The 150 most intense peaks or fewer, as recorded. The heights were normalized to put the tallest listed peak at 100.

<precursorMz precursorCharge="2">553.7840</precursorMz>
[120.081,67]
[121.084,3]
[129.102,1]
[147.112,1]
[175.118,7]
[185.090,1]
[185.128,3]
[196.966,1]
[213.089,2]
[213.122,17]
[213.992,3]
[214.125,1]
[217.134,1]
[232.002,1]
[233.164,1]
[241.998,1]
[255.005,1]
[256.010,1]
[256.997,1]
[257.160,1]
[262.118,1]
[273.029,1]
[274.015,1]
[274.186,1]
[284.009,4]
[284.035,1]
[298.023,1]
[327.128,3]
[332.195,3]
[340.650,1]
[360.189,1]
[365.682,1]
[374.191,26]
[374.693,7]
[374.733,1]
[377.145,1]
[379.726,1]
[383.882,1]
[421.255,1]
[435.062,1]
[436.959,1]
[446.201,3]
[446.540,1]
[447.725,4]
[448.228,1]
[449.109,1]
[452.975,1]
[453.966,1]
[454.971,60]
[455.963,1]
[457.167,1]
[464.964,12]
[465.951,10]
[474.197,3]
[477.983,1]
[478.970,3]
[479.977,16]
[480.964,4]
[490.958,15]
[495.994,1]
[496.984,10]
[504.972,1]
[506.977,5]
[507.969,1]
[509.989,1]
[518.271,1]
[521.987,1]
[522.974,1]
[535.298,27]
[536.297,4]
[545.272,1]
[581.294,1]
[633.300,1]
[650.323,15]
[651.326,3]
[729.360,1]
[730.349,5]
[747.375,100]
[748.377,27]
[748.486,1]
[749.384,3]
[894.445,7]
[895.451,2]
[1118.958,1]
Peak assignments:
  747.375 y_6
  120.081 Imm-F
  748.377 y_6+i
  535.298 y_4
  374.191 y_6(2+)
  213.122 b_2
  650.323 y_5
  175.118 y_1
  894.445 y_7
  374.693 y_6(2+)+i
  730.349 y_6-17
  536.297 y_4+i
  447.725 y_7(2+)
  474.197 FPDN internal
  749.384 y_6+2i
  327.128 PDN internal
  121.084 Imm-F+i
  651.326 y_5+i
  332.195 a_3
  185.128 a_2
  895.451 y_7+i
  421.255 y_3
  274.186 y_2
  214.125 b_2+i
  518.271 y_4-17
  545.272 p-17(2+)
  377.145 DNF internal
  360.189 b_3
  633.300 y_5-17
  729.360 y_6-18
  365.682 y_6-17(2+)
  262.118 NF internal
  257.160 y_2-17
  448.228 y_7(2+)+i
Peptide: (ac)-GLFPDNFVR
Conf.: 99%
Other possibilities: none in contention
Modifications: acetylation on the N-terminus
Formula: C52H75N13O14
Explained intensity: 66%
Cleavages seen: 7 of 8
Precursor neutral mass: 1105.553 Da

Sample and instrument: Sample origin: Homo sapiens. Proteins were digested with trypsin. Precursor fragmentation: HCD.